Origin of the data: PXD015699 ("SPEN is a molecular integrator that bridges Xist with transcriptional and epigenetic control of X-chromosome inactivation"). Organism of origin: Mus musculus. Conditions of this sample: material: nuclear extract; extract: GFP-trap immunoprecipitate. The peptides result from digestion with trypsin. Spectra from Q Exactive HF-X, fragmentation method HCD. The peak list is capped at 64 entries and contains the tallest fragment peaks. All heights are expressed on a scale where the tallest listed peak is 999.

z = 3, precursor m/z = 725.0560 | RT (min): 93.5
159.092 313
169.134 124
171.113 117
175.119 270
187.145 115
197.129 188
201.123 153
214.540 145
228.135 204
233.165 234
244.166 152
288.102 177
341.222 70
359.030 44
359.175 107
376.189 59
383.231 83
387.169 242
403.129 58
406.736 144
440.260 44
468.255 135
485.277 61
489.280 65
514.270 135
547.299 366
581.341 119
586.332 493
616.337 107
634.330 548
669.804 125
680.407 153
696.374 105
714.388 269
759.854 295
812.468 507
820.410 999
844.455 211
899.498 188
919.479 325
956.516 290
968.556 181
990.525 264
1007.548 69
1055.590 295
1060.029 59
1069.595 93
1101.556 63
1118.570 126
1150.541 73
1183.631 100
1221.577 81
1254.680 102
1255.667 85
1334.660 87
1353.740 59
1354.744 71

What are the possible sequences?
LFDPRVDIVQAVWSPFQR
Chance of being right: 0.99

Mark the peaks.
immonium W (159.09) | int(AV) (171.11) | y1 (175.12) | int(VQ) (228.14) | a2 (233.17) | b3 (376.19) | int(DPRV) (468.26) | y4 (547.30) | int(PRVDI) (581.34) | y5 (634.33) | int(PRVDIV) (680.41) | y12-H2O^2 (714.39) | y6 (820.41) | y15^2 (899.50) | y7 (919.48) | b8 (956.52) | y8 (990.53) | b9 (1055.59) | y9-NH3 (1101.56) | y9 (1118.57) | b10 (1183.63) | b11 (1254.68) | b12 (1353.74) | b12+i (1354.74)